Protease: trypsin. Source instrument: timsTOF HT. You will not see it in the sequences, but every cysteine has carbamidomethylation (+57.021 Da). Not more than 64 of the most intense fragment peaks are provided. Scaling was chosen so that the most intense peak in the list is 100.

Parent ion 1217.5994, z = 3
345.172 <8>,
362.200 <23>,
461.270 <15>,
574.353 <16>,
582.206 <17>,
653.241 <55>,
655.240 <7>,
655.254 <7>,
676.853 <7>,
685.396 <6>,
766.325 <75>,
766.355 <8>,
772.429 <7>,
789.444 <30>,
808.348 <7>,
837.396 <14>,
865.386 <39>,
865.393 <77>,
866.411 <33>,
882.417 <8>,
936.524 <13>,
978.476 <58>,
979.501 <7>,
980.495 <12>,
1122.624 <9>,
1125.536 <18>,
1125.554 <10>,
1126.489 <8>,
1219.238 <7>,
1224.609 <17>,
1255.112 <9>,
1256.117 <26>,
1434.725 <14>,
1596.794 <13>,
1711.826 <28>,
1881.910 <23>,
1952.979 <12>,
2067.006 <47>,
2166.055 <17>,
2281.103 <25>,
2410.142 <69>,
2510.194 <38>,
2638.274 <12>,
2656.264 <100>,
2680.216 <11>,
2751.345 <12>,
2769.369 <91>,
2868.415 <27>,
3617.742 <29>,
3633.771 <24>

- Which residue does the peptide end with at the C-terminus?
  Lysine [K].

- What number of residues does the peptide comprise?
  35 residues long.

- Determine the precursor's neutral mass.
  3649.776 Da, i.e. (m/z − 1.00728) × 3.

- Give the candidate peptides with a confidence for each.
  QEPEDALVLFVEDVNAAVDGSTDGGSVFSQLVQSK (confidence 99%)

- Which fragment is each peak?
  - 2656.264: y26
- 2769.369: y27
- 865.393: b8-NH3
- 766.325: b7-NH3
- 2410.142: y24
- 978.476: b9-NH3
- 653.241: b6-NH3
- 2067.006: y21
- 789.444: y7
- 1711.826: y17
- 2868.415: y28
- 2281.103: y23
- 1881.910: y19
- 362.200: y3
- 2166.055: y22
- 1224.609: b11-NH3
- 582.206: b5-NH3
- 574.353: y5
- 461.270: y4
- 1434.725: y28^2+
- 936.524: y8
- 1596.794: y16
- 1952.979: y20
- 2638.274: y26-H2O
- 2751.345: y27-H2O
- 1125.554: b10-NH3
- 1255.112: y25^2+
- 1122.624: y10
- 882.417: b8
- 345.172: y3-NH3
- 772.429: y7-NH3
- 685.396: y6-NH3

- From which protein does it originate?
  Capsid and scaffold protein (A0A6M4B771, Pseudomonas phage), residues 310 to 344.

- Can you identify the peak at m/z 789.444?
  The peak at m/z 789.444 comes from y7, that is, the last 7 residues (SQLVQSK), charge 1+.